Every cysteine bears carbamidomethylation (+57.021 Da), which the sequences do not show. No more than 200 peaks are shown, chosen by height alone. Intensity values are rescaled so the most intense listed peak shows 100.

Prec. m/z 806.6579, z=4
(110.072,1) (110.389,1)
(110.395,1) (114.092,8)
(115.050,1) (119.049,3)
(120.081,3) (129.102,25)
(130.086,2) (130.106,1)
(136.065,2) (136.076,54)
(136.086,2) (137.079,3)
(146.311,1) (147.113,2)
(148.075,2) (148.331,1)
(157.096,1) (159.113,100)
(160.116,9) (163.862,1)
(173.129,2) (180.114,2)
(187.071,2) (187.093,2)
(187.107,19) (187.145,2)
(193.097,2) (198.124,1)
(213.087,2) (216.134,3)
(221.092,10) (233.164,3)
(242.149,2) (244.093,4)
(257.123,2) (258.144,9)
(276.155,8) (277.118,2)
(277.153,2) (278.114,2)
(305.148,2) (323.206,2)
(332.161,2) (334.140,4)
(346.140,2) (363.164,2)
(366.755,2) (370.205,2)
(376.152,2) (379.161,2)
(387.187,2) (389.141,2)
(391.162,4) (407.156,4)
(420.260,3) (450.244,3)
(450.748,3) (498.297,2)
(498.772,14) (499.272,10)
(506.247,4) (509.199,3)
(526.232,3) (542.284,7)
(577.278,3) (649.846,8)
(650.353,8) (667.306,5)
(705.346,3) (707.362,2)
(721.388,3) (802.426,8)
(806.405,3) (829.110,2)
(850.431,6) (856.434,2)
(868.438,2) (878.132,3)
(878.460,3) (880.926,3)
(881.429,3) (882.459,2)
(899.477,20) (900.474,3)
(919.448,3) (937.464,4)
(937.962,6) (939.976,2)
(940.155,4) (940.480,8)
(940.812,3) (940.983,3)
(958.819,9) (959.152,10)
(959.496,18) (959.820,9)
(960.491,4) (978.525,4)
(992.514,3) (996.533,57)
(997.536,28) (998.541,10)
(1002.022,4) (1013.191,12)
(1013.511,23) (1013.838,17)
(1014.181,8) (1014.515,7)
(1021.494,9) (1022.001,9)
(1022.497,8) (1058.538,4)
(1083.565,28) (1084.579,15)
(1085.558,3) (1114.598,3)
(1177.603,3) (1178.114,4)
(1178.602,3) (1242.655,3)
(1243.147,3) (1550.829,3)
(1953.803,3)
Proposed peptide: SVYGGEFIQQLKLSMEDSKSPPPKATEEK (prob. 0.99)
Backbone bonds with an ion: 17 of 28; Species: Homo sapiens; Measured neutral mass: 3222.602 Da; Order not shown by the fragments: S1-V2, G4-F7, I8-K12, M15-E16, S18-K19, P23-K24
Matched peaks: [(159.113, "a2"), (996.533, "y9"), (136.076, "immonium Y"), (997.536, "y9 13C"), (1083.565, "y10"), (129.102, "y1-H2O"), (899.477, "y8"), (187.107, "b2"), (498.772, "y9(2+)"), (1013.191, "y27(3+)"), (959.152, "y26(3+) 13C"), (221.092, "int YG"), (499.272, "y9(2+) 13C"), (998.541, "y9 13C2"), (958.819, "y26(3+)"), (258.144, "y2-H2O"), (160.116, "a2 13C"), (276.155, "y2"), (940.480, "b26(3+)"), (802.426, "y7"), (650.353, "y12(2+) 13C"), (649.846, "y12(2+)"), (542.284, "y10(2+)"), (937.962, "y17(2+) 13C"), (244.093, "int GGE"), (391.162, "int GGEF"), (506.247, "y4"), (937.464, "y17(2+)"), (1178.114, "y21-NH3(2+) 13C"), (334.140, "int GEF"), (978.525, "y9-H2O"), (407.156, "int YGGE"), (120.081, "immonium F"), (450.748, "y8(2+) 13C"), (450.244, "y8(2+)"), (216.134, "int SK"), (880.926, "y16(2+)"), (881.429, "y16(2+) 13C"), (1177.603, "y21-NH3(2+)"), (577.278, "y5"), (900.474, "y8 13C"), (1243.147, "y22(2+) 13C"), (940.812, "b26(3+) 13C"), (992.514, "y18-H2O(2+)"), (1242.655, "y22(2+)"), (1550.829, "b14"), (420.260, "int PPPK"), (137.079, "immonium Y 13C"), (193.097, "int YG-CO"), (707.362, "y13(2+)"), (323.206, "int PPK"), (882.459, "y8-NH3"), (147.113, "y1"), (187.071, "int GE"), (277.118, "int EF"), (332.161, "b3-H2O"), (278.114, "int YGG"), (370.205, "int IQQ"), (257.123, "int QQ"), (387.187, "y3-H2O"), (130.086, "y1-NH3"), (242.149, "int IQ"), (198.124, "int SK-H2O"), (130.106, "y1-H2O 13C"), (115.050, "int GG")]

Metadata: Sample from Homo sapiens. Digested with trypsin. Peptides were fragmented with HCD.